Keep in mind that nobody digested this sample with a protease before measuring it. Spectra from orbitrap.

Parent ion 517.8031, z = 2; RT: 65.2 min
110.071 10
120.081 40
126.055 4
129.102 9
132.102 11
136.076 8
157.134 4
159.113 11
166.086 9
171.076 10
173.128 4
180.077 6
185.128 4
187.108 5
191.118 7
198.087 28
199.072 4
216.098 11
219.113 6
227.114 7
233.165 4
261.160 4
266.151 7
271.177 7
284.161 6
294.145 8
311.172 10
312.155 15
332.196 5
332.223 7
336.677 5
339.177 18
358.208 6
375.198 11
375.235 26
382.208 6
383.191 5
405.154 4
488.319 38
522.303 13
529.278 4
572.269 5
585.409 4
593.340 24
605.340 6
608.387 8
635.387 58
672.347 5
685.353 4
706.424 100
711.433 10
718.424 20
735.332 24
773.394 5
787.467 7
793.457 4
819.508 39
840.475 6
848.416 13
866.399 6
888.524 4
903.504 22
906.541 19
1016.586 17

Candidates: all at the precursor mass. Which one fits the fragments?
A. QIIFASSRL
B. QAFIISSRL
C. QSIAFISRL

Candidate C. b and y ion matches: 5 for A, 4 for B and 9 for C.

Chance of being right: 0.99
Peaks accounted for:
- 120.081: Imm-F
- 132.102: y1
- 157.134: IA-CO internal
- 185.128: IA internal
- 191.118: AF-CO internal
- 198.087: b2-H2O
- 199.072: b2-NH3
- 216.098: b2
- 219.113: AF internal
- 233.165: FI-CO internal
- 261.160: FI internal
- 271.177: y2-NH3
- 311.172: b3-H2O
- 312.155: b3-NH3
- 332.196: IAF internal
- 358.208: y3-NH3
- 375.235: y3
- 382.208: b4-H2O
- 383.191: b4-NH3
- 488.319: y4
- 529.278: b5-H2O
- 635.387: y5
- 706.424: y6
- 819.508: y7
- 888.524: y8-H2O
- 903.504: b8
- 906.541: y8